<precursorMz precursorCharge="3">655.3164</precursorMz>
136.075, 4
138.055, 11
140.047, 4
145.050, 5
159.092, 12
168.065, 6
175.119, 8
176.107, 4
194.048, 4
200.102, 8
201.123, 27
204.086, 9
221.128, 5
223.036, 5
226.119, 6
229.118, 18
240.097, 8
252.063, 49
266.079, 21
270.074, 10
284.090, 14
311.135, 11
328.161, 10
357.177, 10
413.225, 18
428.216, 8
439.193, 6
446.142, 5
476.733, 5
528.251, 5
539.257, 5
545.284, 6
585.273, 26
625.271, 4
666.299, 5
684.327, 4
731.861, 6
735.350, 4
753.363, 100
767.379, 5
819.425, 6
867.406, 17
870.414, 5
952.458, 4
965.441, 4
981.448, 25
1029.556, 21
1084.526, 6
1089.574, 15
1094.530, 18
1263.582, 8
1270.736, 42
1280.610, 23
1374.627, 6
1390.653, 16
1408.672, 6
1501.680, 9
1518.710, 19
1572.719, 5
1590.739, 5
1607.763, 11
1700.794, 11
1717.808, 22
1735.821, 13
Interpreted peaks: y1+ +R = 175.119 | y3+ +HT = 413.225 | y4+ +D = 528.251 | y5+ +G = 585.273 | y7+ +PA = 753.363 | y8+ +N = 867.406 | y9+ +N = 981.448 | y10+ +L = 1094.530 | y11+ +W = 1280.610 | y12+ +Q = 1408.672 | y14+ +AQ = 1607.763 | y15+ +Q = 1735.821 | b2+ +VE = 229.118 | b3+ +Q = 357.177 | b4+ +A = 428.216 | b6+ +QQ = 684.327 | b7+ +W = 870.414 | y7-H2O+ = 735.350 | y10-NH3++ = 539.257 | y11-NH3+ = 1263.582 | y12-H2O+ = 1390.653 | y13-H2O+ = 1518.710 | y14-NH3+ = 1590.739 | y15-H2O+ = 1717.808 | a2+ = 201.123 | internal-QA = 200.102 | internal-PAG = 226.119 | internal-QAQ = 328.161 | immonium W = 159.092
Hits:
1. VEQAQQWLNNPAGDHTR | 0.99
Mods: none | Chemical formula: C83H126N28O28 | Matched intensity: 57% | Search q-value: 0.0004 | From protein: Vinculin (NEMVEDRAFT_v1g245872, A7SKI3) | Location: 386-402 | Neutral mass: 1962.927 Da | Order not fixed by the main ion series: V1-E2, P11-A12, H15-T16

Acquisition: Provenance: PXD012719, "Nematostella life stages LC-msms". Taxon: Nematostella vectensis. The digestion used trypsin. The mass spectrometer used for acquisition was Q Exactive. These are deconvoluted peaks, so an ion of higher charge, the precursor included, can appear at its 1+ m/z.